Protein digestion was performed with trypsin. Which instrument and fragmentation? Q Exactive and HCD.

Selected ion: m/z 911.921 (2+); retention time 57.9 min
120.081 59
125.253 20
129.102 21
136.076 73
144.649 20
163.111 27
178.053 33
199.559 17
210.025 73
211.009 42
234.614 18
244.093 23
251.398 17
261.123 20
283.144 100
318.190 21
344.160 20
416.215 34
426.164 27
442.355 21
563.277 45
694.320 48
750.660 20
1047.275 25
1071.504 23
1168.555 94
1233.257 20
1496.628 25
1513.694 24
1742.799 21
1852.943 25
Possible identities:
* FYDQTPYTIMFGPDK (0.90)
Chemical formula: C86H119N17O25S
Calculated mass: 1821.8284 Da
Cleavages seen: 6 of 14
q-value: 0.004
Fragment ions:
  120.081 immonium F
  129.102 y1-H2O
  136.076 immonium Y
  244.093 int(DQ)
  261.123 int(PY)
  283.144 a2
  416.215 y4
  426.164 b3
  563.277 y5
  694.320 y6
  1071.504 y9
  1168.555 y10